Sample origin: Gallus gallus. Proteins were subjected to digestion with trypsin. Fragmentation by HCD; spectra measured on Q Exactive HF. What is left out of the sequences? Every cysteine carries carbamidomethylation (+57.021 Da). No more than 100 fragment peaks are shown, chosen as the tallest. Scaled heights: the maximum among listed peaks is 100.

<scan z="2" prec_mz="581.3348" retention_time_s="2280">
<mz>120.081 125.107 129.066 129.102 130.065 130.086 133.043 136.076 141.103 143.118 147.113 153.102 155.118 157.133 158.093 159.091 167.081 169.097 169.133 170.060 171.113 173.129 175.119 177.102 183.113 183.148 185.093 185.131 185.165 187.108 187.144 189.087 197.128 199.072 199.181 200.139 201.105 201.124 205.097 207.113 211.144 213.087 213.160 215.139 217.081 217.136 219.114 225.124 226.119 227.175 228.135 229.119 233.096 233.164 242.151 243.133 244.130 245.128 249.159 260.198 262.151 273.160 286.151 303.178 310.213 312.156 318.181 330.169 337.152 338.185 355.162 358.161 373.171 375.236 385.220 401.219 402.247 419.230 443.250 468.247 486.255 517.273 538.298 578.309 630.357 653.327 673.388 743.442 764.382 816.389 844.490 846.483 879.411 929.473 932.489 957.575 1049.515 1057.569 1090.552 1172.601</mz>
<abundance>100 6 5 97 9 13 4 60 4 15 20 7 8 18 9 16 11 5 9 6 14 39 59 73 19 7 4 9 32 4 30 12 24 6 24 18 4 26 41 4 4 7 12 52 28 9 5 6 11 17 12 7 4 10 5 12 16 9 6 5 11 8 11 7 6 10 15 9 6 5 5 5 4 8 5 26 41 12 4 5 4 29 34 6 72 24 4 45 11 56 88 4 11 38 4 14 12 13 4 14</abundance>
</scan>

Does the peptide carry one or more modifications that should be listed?
Modifications to report: none.

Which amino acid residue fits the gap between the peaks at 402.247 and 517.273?
A difference of 115.026 is observed; it matches aspartate (D), residue mass 115.027.

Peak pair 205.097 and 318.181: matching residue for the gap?
The spacing comes out at 113.084. That corresponds to leucine or isoleucine (L/I), residue mass 113.084.

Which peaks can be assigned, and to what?
y1 (175.119); y2 (303.178); y3 (402.247); y4 (517.273); y5 (630.357); y6 (743.442); y7 (844.490); y8 (957.575); b2 (205.097); b3 (318.181); b4 (419.230); y1-NH3 (158.093); y2-NH3 (286.151); y3-NH3 (385.220); b4-H2O (401.219); a2 (177.102); int(TILD) (443.250); immonium F (120.081)

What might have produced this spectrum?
{"GFITILDVQR": "99%"}

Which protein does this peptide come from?
Glycerol-3-phosphate dehydrogenase (GPD2, F1NCA2), residues 641 to 650.